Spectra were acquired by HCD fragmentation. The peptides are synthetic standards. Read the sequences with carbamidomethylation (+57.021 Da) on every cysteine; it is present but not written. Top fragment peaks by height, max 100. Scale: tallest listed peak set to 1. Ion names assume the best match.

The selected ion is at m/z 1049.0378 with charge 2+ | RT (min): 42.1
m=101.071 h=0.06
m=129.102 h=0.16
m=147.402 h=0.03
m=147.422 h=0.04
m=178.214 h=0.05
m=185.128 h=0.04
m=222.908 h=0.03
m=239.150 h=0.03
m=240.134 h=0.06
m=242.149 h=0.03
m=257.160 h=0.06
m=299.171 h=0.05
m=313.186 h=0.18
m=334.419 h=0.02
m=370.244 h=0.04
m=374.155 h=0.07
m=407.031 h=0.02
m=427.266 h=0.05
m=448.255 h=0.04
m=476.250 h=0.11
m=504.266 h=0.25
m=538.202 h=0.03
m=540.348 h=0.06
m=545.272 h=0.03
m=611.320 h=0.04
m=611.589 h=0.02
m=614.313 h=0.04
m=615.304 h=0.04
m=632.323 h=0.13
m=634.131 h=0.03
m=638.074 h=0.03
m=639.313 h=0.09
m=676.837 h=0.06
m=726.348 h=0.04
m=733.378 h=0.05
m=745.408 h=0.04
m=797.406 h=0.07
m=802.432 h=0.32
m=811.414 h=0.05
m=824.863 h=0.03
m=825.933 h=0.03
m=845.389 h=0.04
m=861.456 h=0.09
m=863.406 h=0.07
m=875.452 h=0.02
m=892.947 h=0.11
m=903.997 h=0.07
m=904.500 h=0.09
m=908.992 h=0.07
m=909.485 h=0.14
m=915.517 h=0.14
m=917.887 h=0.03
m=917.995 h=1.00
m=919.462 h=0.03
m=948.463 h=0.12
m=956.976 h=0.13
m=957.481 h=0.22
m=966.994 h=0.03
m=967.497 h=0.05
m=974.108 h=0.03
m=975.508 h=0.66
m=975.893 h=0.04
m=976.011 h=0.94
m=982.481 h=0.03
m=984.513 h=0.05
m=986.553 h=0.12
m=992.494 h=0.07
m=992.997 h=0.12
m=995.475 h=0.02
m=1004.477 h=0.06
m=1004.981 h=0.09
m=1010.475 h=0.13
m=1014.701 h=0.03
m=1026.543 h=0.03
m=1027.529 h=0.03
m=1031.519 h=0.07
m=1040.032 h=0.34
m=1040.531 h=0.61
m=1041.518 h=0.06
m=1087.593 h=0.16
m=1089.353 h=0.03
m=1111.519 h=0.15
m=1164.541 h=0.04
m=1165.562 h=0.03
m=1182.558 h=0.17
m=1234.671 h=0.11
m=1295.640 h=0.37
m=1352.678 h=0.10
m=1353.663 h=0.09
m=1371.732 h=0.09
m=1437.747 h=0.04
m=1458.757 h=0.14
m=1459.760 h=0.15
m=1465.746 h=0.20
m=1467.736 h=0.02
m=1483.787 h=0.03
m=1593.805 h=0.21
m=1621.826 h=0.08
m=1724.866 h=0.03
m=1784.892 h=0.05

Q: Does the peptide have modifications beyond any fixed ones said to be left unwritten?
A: No, none.

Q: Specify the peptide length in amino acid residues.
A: The peptide is 18 residues long.

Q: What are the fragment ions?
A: b16²⁺ at 917.995; b17²⁺+i at 976.011; b17²⁺ at 975.508; parent-NH3²⁺ at 1040.531; b11 at 1295.640; parent-H2O²⁺ at 1040.032; y7 at 802.432; y4 at 504.266; y16²⁺+i at 957.481; b14 at 1593.805; b13 at 1465.746; b3 at 313.186; b10 at 1182.558; y10 at 1087.593; y13+i at 1459.760; b9 at 1111.519; y13 at 1458.757; y8 at 915.517; b16-NH3²⁺ at 909.485; b8 at 1010.475; y5 at 632.323; y16²⁺ at 956.976; y9 at 986.553; y17²⁺+i at 992.997; y16-NH3²⁺ at 948.463; b4 at 476.250; y15²⁺ at 892.947; y11 at 1234.671; b15²⁺ at 861.456; y12 at 1371.732; b5 at 639.313; y14 at 1621.826; b7 at 863.406; b14²⁺ at 797.406; b16-H2O²⁺ at 908.992; y17²⁺ at 992.494; b12²⁺ at 676.837; imm Q at 101.071; QK internal at 257.160; y14²⁺ at 811.414; y15 at 1784.892; GLQ internal at 299.171; GLQK internal at 427.266; b13²⁺ at 733.378; b17-NH3²⁺+i at 967.497; LQK internal at 370.244; y6 at 745.408; a13 at 1437.747; y5-H2O at 614.313; b10-H2O at 1164.541; b6 at 726.348; a4 at 448.255; b2 at 185.128; a5 at 611.320; y5-NH3 at 615.304; b7-H2O at 845.389; b17-NH3²⁺ at 966.994; a8 at 982.481; LQ internal at 242.149

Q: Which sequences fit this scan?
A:
1. LAQYYSHFTALGLQKIDE, probability 0.99

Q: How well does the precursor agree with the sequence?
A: The calculated value is m/z 1049.0362, and the resulting error is +1.5 ppm.

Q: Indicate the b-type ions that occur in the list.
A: b2, b3, b4, b5, b6, b7, b8, b9, b10, b11, b12, b13, b14, b15, b16 and b17.

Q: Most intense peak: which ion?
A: The peak at m/z 917.995 is assigned to b16²⁺, which represents the first 16 residues (LAQYYSHFTALGLQKI), charge 2+.